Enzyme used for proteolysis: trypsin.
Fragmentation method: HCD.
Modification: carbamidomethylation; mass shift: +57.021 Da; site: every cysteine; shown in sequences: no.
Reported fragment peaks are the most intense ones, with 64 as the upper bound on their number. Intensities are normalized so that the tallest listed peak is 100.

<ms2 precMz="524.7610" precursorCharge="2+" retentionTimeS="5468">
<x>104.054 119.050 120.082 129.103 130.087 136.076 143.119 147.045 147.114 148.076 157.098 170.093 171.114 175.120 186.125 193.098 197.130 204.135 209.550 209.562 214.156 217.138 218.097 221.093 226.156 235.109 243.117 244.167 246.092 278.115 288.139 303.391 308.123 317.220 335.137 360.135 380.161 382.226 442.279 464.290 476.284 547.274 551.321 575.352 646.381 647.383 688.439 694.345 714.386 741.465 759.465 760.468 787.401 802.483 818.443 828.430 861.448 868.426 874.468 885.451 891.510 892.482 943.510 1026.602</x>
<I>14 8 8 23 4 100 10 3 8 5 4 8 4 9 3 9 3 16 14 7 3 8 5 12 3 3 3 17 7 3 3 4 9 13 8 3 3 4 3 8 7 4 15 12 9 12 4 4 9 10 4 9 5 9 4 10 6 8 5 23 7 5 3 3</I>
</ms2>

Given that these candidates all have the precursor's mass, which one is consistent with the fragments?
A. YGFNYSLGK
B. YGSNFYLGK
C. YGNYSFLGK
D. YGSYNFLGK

Choice C (YGNYSFLGK). In terms of matched b and y ions, the counts are 6 for A, 7 for B, 10 for C and 8 for D.

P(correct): 0.99
Peak annotations: 147.114: y1, 204.135: y2, 317.220: y3, 464.290: y4, 551.321: y5, 714.386: y6, 828.430: y7, 885.451: y8, 221.093: b2, 335.137: b3, 129.103: y1-H2O, 130.087: y1-NH3, 186.125: y2-H2O, 868.426: y8-NH3, 193.098: a2, 143.119: int. LG-CO, 171.114: int. LG, 235.109: int. SF, 278.115: int. NY, 120.082: immonium F, 136.076: immonium Y